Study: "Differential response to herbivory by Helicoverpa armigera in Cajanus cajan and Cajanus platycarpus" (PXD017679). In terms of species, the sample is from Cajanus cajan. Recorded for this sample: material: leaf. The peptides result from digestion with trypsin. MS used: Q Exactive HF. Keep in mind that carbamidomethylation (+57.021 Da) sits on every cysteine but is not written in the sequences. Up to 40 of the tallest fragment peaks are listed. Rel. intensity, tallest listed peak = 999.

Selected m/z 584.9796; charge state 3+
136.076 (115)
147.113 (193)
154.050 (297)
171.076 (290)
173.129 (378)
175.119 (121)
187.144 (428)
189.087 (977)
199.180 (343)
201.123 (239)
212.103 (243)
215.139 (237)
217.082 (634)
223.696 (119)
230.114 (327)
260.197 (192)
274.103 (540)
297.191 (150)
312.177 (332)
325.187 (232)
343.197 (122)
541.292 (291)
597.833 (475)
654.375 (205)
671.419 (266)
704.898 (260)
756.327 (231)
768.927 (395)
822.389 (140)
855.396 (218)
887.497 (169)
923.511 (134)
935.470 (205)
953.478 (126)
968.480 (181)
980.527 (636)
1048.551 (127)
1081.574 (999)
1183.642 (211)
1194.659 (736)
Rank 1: SEGATILTGGSRPEHLK
Estimated confidence: firm
Mods: none; Chemical formula: C74H125N23O26; Calculated mass: 1751.9166 Da; Backbone bonds with an ion: 11 of 16
Peak assignments:
136.076 (115) none
147.113 (193) y1+
154.050 (297) none
171.076 (290) none
173.129 (378) none
175.119 (121) none
187.144 (428) TI-CO internal
189.087 (977) a2+
199.180 (343) none
201.123 (239) none
212.103 (243) GAT-H2O internal
215.139 (237) TI internal
217.082 (634) b2+
223.696 (119) none
230.114 (327) GAT internal
260.197 (192) y2+
274.103 (540) b3+
297.191 (150) none
312.177 (332) y5++
325.187 (232) none
343.197 (122) GATI internal
541.292 (291) y10++
597.833 (475) y11++
654.375 (205) y12++
671.419 (266) none
704.898 (260) y13++
756.327 (231) none
768.927 (395) y15++
822.389 (140) none
855.396 (218) none
887.497 (169) none
923.511 (134) y8+
935.470 (205) none
953.478 (126) none
968.480 (181) none
980.527 (636) y9+
1048.551 (127) none
1081.574 (999) y10+
1183.642 (211) none
1194.659 (736) y11+